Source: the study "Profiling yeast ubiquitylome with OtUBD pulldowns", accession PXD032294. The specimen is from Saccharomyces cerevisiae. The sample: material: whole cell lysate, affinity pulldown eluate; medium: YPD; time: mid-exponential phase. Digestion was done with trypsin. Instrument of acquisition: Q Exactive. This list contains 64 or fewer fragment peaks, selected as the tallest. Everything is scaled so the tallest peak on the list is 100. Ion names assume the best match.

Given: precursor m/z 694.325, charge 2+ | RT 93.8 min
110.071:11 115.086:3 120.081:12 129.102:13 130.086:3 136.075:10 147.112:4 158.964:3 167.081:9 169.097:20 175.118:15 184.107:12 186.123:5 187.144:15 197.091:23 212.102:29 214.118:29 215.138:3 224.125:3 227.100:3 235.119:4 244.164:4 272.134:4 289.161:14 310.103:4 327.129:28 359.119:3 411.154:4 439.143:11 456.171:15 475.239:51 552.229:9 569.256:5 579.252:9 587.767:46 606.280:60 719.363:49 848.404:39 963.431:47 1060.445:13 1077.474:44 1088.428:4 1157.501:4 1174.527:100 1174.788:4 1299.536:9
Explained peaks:
| m/z | ion |
|---|---|
| 175.12 | y_1 |
| 184.11 | internal-NP-CO |
| 186.12 | a_2 |
| 197.09 | b_2-NH3 |
| 212.10 | internal-NP |
| 214.12 | b_2 |
| 272.13 | y_2-NH3 |
| 289.16 | y_2 |
| 327.13 | internal-PND |
| 359.12 | internal-NDE |
| 456.17 | internal-PNDE |
| 475.24 | y_3 |
| 569.26 | internal-PNDEL |
| 579.25 | y_9-NH3^2 |
| 587.77 | y_9^2 |
| 606.28 | y_4 |
| 719.36 | y_5 |
| 848.40 | y_6 |
| 963.43 | y_7 |
| 1060.45 | y_8-NH3 |
| 1077.47 | y_8 |
| 1157.50 | y_9-NH3 |
| 1174.53 | y_9 |
Sequences that fit:
* VNPNDELMWNR (0.99)
Modifications: none; Formula: C59H90N18O19S; Monoisotopic mass: 1386.6350 Da; Matched intensity: 80%; Cleavages seen: 9 of 10; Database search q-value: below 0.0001; Neutral mass: 1386.635 Da